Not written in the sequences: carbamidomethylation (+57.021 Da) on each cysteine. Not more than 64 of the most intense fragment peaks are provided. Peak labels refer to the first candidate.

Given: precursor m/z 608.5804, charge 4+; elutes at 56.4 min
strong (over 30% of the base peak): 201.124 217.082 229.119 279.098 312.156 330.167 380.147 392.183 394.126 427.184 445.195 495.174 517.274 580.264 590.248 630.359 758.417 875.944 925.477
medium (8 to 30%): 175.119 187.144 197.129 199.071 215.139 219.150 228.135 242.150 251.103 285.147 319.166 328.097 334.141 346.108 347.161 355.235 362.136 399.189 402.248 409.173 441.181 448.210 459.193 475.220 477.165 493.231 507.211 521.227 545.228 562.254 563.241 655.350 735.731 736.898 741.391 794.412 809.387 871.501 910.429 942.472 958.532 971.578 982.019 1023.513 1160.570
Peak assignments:
y1 +R: 175.119
y4 +NVE: 517.274
y6 +YE: 809.387
y7 +T: 910.429
y8 +L: 1023.513
y9 +H: 1160.570
y12(2+) +IAK: 736.898
y13(2+) +D: 794.412
y14(2+) +Y: 875.944
y15(2+) +V: 925.477
y16(2+) +L: 982.019
b3 +GAV: 228.135
Candidate peptides: {"GAVGALLVYDIAKHLTYENVER": "99%"}
Modified residues: none | Theoretical neutral mass: 2430.2907 Da | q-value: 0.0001 | Measured neutral mass: 2430.292 Da | Order not fixed by the main ion series: G1-V3, G4-L6, I11-K13, Y17-E18, N19-E21

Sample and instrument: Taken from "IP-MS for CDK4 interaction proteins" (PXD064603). This sample is of Homo sapiens origin. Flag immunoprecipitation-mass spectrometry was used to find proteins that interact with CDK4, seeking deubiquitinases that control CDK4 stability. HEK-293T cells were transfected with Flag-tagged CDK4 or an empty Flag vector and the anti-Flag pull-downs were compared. The sample: strain: HEK-293T; material: cells; genotype: Flag empty vector; treatment: anti-Flag immunoprecipitation; time: 48 h after transfection; extract: Flag M2-agarose pull-down, SDS-PAGE. The proteins underwent trypsin digestion. Fragment spectra were generated by HCD and measured on Orbitrap Fusion Lumos.